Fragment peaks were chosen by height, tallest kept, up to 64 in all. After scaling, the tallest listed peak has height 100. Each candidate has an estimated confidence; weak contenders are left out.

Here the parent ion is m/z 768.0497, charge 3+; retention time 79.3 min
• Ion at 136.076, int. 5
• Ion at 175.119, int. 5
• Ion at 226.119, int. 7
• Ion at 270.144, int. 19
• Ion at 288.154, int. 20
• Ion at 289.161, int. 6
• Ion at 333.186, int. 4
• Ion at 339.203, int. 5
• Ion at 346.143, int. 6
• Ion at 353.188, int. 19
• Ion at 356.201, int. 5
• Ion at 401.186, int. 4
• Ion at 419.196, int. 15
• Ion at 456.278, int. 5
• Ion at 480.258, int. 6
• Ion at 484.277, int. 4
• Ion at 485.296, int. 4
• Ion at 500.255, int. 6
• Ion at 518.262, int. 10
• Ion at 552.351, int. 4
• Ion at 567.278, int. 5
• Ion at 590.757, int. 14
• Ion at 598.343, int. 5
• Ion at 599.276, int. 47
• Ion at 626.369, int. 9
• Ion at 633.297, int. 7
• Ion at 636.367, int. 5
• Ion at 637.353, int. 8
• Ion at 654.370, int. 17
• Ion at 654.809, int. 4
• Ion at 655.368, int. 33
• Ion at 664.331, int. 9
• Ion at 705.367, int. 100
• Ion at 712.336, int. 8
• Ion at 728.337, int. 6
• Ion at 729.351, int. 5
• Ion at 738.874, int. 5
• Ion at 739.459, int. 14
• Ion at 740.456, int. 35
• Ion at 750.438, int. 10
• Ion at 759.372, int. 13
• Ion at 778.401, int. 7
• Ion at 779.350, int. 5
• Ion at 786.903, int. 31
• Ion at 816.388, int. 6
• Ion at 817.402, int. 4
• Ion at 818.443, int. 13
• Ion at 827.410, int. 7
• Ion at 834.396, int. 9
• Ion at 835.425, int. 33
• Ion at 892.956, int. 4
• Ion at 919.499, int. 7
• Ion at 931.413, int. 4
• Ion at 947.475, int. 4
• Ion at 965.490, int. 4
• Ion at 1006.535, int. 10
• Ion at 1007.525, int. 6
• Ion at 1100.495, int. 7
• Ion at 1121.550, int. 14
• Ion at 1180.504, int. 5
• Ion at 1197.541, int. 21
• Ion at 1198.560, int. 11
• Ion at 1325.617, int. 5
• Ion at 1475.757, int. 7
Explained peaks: 175.119: y(1), 226.119: int. PQ, 270.144: b(3)-H2O, 288.154: b(3), 333.186: y(3), 339.203: int. LPQ, 346.143: int. MVD, 353.188: y(6)++, 401.186: b(4)-H2O, 419.196: b(4), 480.258: y(4), 500.255: b(5)-H2O, 518.262: b(5), 567.278: int. PPGSLD, 633.297: b(6), 705.367: y(6), 712.336: b(7)-H2O, 778.401: y(15)-NH3++, 786.903: y(15)++, 818.443: y(7), 827.410: b(8), 835.425: y(16)++, 892.956: y(17)++, 919.499: y(8), 1006.535: y(9), 1121.550: y(10), 1475.757: y(14)
Peptide call: SSIMVDPPPGSLDSTLPQFSAR
Probability: 99%
Lower-ranked matches: none
Chemical formula: C100H160N26O34S
Theoretical neutral mass: 2301.1311 Da
Precursor error: -1.7 ppm
Intensity explained: 51%
Protein match: AHNAK nucleoprotein 2 (Ahnak2, A0A8I6AAE1)
Residues: 6522-6543
Precursor neutral mass: 2301.127 Da

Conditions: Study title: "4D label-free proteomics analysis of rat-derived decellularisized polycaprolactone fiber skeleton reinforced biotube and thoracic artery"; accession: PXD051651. The specimen is from Rattus norvegicus. Experimental condition: material: decellularized polycaprolactone fiber reinforced biotube. Protease: trypsin. Fragment spectra were generated by HCD and measured on Orbitrap Fusion.